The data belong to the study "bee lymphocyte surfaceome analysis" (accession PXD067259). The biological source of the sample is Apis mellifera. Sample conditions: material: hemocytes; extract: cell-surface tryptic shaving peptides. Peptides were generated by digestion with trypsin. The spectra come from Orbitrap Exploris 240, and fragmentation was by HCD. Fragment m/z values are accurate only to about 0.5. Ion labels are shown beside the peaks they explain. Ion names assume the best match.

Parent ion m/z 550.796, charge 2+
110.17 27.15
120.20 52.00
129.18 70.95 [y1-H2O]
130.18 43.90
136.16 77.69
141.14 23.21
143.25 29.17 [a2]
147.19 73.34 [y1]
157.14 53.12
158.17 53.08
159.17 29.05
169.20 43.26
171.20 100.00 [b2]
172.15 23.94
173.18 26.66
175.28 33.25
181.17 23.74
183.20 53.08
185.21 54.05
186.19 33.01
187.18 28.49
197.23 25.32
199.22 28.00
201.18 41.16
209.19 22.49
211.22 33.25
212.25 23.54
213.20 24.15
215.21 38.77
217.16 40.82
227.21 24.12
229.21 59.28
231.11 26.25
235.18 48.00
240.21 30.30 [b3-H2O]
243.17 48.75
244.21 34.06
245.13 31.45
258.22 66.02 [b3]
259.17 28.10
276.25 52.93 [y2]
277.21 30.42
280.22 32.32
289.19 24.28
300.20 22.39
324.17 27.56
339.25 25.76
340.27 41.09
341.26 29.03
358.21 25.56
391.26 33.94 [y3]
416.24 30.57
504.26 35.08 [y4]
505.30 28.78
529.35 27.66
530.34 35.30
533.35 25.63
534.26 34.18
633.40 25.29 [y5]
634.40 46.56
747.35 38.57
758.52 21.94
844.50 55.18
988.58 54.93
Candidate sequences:
1) IGSPIEIDEK - secure, 99%
Modifications: none
Molecular formula: C48H81N11O18
Matched intensity: 21%
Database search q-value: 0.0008
Organism: Apis mellifera
Measured neutral mass: 1099.577 Da
Cleavage: one end was not made by the enzyme